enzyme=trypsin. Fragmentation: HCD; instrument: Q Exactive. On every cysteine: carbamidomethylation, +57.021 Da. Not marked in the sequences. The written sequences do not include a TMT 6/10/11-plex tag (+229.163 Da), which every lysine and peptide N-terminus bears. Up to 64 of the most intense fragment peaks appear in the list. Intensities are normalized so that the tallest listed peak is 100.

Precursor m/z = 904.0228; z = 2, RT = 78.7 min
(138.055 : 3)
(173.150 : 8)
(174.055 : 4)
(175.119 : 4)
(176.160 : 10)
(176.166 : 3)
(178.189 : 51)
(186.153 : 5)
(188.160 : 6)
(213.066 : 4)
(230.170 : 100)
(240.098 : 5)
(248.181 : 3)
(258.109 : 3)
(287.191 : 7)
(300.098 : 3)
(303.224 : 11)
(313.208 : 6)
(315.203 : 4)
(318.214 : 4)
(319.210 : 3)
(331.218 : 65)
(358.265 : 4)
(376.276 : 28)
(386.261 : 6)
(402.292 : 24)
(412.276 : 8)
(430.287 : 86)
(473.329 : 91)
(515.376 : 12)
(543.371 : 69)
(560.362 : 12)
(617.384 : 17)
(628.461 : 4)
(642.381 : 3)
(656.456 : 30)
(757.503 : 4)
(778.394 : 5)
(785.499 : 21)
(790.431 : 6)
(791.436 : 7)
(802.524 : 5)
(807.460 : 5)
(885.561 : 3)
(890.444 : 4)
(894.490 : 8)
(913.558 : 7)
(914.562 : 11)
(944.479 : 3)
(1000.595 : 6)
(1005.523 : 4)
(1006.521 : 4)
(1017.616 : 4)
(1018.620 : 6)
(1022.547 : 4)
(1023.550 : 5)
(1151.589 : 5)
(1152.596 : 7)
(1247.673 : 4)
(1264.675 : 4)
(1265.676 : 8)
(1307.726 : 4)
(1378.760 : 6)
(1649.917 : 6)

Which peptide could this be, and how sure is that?
TVIIEQSW[Trp->Kynurenin]GSPK, 90%

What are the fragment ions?
- 230.170: cleaved tag
- 473.329: y_2
- 430.287: b_2
- 543.371: b_3
- 331.218: b_1
- 656.456: b_4
- 376.276: y_1
- 402.292: a_2
- 785.499: b_5
- 617.384: y_4
- 560.362: y_3
- 515.376: a_3
- 303.224: a_1
- 894.490: y_6
- 412.276: b_2-H2O
- 913.558: b_6
- 1000.595: b_7
- 790.431: y_5-NH3
- 807.460: y_5
- 1023.550: y_7+i
- 1151.589: y_8
- 240.098: int. EQ-H2O
- 1264.675: y_9
- 1022.547: y_7
- 757.503: a_5
- 358.265: y_1-H2O
- 628.461: a_4
- 1006.521: y_7-NH3+i
- 1005.523: y_7-NH3
- 885.561: a_6
- 258.109: int. EQ

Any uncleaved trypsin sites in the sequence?
Missed sites: 0.